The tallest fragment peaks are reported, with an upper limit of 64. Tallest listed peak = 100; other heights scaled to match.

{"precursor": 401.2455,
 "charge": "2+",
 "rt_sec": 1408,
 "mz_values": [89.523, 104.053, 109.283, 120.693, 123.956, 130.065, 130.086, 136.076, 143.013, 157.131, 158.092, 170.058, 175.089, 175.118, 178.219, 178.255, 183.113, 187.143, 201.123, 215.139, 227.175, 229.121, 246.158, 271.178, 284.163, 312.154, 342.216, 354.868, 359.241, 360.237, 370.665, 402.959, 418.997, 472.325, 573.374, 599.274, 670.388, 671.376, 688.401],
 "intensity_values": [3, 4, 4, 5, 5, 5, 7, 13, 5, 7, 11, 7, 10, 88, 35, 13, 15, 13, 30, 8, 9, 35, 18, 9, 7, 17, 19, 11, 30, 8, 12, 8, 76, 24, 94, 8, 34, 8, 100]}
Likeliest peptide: IDTILAR
Posterior probability: 99%
PTMs: none
Precursor mass error: +1.1 ppm
Intensity explained: 66%
Cleavages seen: 6 of 6
Protein match: Uncharacterized protein (I4F81_004308, A0ACC3BUZ6)
Position in protein: 109-115
Residues whose order the peaks leave open: none
Fragment assignments:
- y1-NH3, 158.09
- y1, 175.12
- int(TI-CO), 187.14
- a2, 201.12
- int(TI), 215.14
- int(IL), 227.18
- b2, 229.12
- y2, 246.16
- b3-H2O, 312.15
- y3-NH3, 342.22
- y3, 359.24
- y4, 472.33
- y5, 573.37
- y6-H2O, 670.39
- y6-NH3, 671.38
- y6, 688.40

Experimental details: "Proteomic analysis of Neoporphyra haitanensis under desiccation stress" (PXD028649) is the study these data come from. In terms of species, the sample is from Pyropia haitanensis. Sample details: material: thalli; treatment: desiccation to 5% relative water content. The protease here was trypsin. How were the spectra acquired? On Orbitrap Fusion Lumos, using HCD.